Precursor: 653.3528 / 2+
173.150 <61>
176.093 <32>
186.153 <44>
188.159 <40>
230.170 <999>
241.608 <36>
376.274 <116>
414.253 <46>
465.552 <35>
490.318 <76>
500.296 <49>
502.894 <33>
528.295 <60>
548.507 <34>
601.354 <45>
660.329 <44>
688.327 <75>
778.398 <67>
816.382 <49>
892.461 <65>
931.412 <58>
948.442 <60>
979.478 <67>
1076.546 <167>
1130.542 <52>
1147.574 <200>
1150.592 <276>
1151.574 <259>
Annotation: whole tag = 230.170, y1 = 376.274, b2 = 414.253, y2 = 490.318, a3 = 500.296, b3 = 528.295, y3-NH3 = 601.354, a4 = 660.329, b4 = 688.327, y4 = 778.398, b5 = 816.382, y6 = 979.478
Assignment: (tmt)-PSNC(cam)QNK(tmt)
Match confidence: 99%
Next best: none
Mods: a TMT 6/10/11-plex tag on the N-terminus, carbamidomethylation on C4 and a TMT 6/10/11-plex tag on K7 | Chemical formula: C48[13C]8H94N14[15N]2O17S | Calculated mass: 1304.6913 Da | Share of listed intensity explained: 54% | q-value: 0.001 | Neutral mass: 1304.691 Da | Order not fixed by the main ion series: none

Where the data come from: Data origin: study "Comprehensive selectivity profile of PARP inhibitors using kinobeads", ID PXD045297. The sample derives from Homo sapiens. Enzymatic digestion was performed using trypsin.